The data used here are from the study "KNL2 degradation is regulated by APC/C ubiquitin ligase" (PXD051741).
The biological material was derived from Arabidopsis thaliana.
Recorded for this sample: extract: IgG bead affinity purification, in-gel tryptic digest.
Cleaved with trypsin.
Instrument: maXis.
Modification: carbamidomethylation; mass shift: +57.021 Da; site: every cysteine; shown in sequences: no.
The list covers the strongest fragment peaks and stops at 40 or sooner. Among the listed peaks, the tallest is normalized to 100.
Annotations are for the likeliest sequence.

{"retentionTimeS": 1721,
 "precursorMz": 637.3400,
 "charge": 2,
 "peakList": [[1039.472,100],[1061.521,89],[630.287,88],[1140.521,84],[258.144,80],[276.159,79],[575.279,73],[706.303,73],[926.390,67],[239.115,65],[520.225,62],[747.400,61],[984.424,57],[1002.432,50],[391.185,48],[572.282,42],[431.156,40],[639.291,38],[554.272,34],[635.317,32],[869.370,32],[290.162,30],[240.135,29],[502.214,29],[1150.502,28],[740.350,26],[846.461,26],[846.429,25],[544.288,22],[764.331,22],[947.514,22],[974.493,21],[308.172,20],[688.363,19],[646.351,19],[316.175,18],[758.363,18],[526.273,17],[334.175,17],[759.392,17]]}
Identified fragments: y5 575.28, y6 +I 688.36, y7 +A 759.39, y8 +S 846.43, y10 +GA 974.49, y11 +S 1061.52
Candidate: VISGASAIPSDTR, probability 0.90
Mods: none; Elemental formula: C53H92N16O20; Theoretical neutral mass: 1272.6674 Da; Bond coverage: 6 of 12; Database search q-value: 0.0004; Measured neutral mass: 1272.665 Da; Residues whose order the peaks leave open: V1-I2, G4-A5, P9-R13